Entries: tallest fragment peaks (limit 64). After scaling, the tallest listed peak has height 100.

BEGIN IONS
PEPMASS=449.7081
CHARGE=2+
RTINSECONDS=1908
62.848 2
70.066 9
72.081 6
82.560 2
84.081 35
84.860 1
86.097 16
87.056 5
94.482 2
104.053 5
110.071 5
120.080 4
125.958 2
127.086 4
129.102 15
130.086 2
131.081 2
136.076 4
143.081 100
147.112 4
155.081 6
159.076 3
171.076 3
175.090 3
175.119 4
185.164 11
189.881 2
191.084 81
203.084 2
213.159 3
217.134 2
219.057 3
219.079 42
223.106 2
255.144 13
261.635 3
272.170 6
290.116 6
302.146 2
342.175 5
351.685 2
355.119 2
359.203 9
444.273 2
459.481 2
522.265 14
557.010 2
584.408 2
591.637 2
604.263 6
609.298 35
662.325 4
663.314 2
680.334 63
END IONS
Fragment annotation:
ion	m/z
y1 +R	175.12
y2 +P	272.17
y3 +S	359.20
y4 +Y	522.27
y4^2	261.64
y5 +S	609.30
y6 +A	680.33
b2 +SM	219.08
b3 +A	290.12
y2-NH3	255.14
y3-NH3	342.18
y6-H2O	662.33
y6-NH3	663.31
a2	191.08
int AS-CO	131.08
int AS	159.08
int MA-CO	175.09
int MA	203.08
Imm-P	70.07
Imm-M	104.05
Imm-Y	136.08
Possible sequences:
- SMASYSPR [confident]
Molecular formula: C37H59N11O13S
Monoisotopic mass: 897.4015 Da
Explained intensity: 55%
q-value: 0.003
Termini: one end was not made by the enzyme
Stretches of unproven order: S1-M2

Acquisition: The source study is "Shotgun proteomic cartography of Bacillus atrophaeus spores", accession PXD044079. In terms of species, the sample is from Bacillus atrophaeus ATCC 9372. Recorded for this sample: strain: ATCC 9372; material: spores; extract: SDS-PAGE single band, trypsin digest. The protein sample was treated with trypsin for digestion. The instrument was Q Exactive HF.